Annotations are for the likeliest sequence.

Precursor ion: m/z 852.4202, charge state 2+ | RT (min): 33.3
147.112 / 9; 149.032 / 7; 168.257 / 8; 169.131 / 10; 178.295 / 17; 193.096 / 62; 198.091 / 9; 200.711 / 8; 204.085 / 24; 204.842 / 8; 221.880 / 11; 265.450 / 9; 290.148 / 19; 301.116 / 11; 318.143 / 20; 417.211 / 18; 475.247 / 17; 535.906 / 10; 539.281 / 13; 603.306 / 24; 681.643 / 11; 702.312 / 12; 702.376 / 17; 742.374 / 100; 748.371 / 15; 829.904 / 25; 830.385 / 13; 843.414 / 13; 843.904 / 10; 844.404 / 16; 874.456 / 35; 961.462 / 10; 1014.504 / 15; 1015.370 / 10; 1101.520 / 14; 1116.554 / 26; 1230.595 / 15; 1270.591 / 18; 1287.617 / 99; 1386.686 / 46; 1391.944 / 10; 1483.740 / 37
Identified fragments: y1 = 147.112, a1 = 193.096, a2 = 290.148, b2 = 318.143, b3 = 417.211, y4 = 475.247, y5 = 603.306, b6 = 702.312, y6 = 702.376, y14 2+ = 742.374, precursor-H2O 2+ = 843.414, precursor-NH3 2+ = 843.904, precursor-NH3 2+ iso1 = 844.404, y8 = 874.456, b10 = 1101.520, y10 = 1116.554, y11 = 1230.595, y12-NH3 = 1270.591, y12 = 1287.617, y13 = 1386.686, y14 = 1483.740
Putative IDs:
1) [Carbamidomethyl]-YPVGNNQTAVQDNVK | leaning, 75%

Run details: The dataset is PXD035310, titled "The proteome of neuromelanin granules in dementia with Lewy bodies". The sample was taken from Homo sapiens. Enzyme used for proteolysis: trypsin. Instrument: Orbitrap Fusion Lumos, HCD.